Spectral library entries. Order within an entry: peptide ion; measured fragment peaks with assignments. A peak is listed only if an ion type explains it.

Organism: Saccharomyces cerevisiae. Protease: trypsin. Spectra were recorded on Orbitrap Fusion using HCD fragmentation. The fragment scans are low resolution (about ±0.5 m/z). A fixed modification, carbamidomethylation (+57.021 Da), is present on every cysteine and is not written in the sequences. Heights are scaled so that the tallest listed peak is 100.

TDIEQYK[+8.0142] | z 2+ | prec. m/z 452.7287
m=136.0 i=24.9 "imm(Y)"
m=137.0 i=30.4 "y1-H2O"
m=155.1 i=28.7 "y1"
m=189.1 i=68.0 "a2"
m=217.1 i=86.0 "b2"
m=318.2 i=56.2 "y2"
m=428.2 i=26.0 "y3-H2O"
m=446.1 i=24.2 "y3"
m=575.2 i=58.4 "y4"
m=576.2 i=25.1 "y4 13C"
m=688.4 i=100.0 "y5"
m=803.4 i=38.4 "y6"
Match confidence: 99%

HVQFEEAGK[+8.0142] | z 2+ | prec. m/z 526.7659
m=137.0 i=51.5 "y1-H2O"
m=155.0 i=31.6 "y1"
m=209.1 i=100.0 "a2"
m=212.1 i=26.5 "y2"
m=237.1 i=74.7 "b2"
m=283.2 i=29.8 "y3"
m=347.1 i=16.2 "b3-H2O"
m=365.1 i=13.8 "b3"
m=412.2 i=14.7 "y4"
m=517.9 i=39.6 "precursor-H2O^2+"
m=641.4 i=15.1 "b5"
m=688.3 i=15.7 "y6"
m=770.3 i=21.6 "b6"
m=799.3 i=25.1 "y7-NH3"
m=816.4 i=61.4 "y7"
m=817.3 i=27.9 "y7 13C"
m=915.5 i=36.1 "y8"
Match confidence: 99%

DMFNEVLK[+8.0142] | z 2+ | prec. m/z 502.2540
m=120.0 i=24.4 "imm(F)"
m=137.1 i=14.8 "y1-H2O"
m=155.0 i=16.5 "y1"
m=219.1 i=100.0 "a2"
m=229.1 i=7.8 "b2-H2O"
m=247.0 i=20.1 "b2"
m=250.1 i=3.4 "y2-H2O"
m=251.1 i=4.1 "y2-NH3"
m=268.2 i=17.3 "y2"
m=367.2 i=9.3 "y3"
m=379.2 i=4.0 "y6^2+"
m=478.3 i=4.9 "y4-H2O"
m=490.2 i=14.0 "b4-H2O"
m=496.3 i=8.1 "y4"
m=593.3 i=3.9 "y5-NH3"
m=610.3 i=28.9 "y5"
m=611.3 i=11.5 "y5 13C"
m=757.4 i=82.5 "y6"
m=758.3 i=44.6 "y6 13C"
Match confidence: 99%

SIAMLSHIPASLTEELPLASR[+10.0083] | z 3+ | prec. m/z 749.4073
m=173.1 i=30.5 "a2"
m=185.1 i=23.5 "y1"
m=201.1 i=21.2 "b2"
m=272.1 i=16.5 "y2 or b3"
m=277.2 i=20.1 "y5^2+"
m=439.2 i=10.8 "y4-NH3"
m=535.3 i=11.8 "y5-H2O"
m=553.3 i=100.0 "y5"
m=554.4 i=27.6 "y5 13C"
m=653.0 i=21.2 "b13-H2O^2+ or y18-H2O^3+"
m=666.4 i=25.6 "y6"
m=717.5 i=14.3 "b14-H2O^2+"
m=740.4 i=16.5 "b7"
m=795.5 i=26.9 "y7"
m=796.5 i=17.9 "y7 13C"
m=853.5 i=33.2 "b8"
m=854.4 i=19.4 "b8 13C"
m=924.5 i=22.8 "y8"
m=1021.6 i=11.3 "b10"
m=1025.5 i=16.5 "y9"
Match confidence: 99%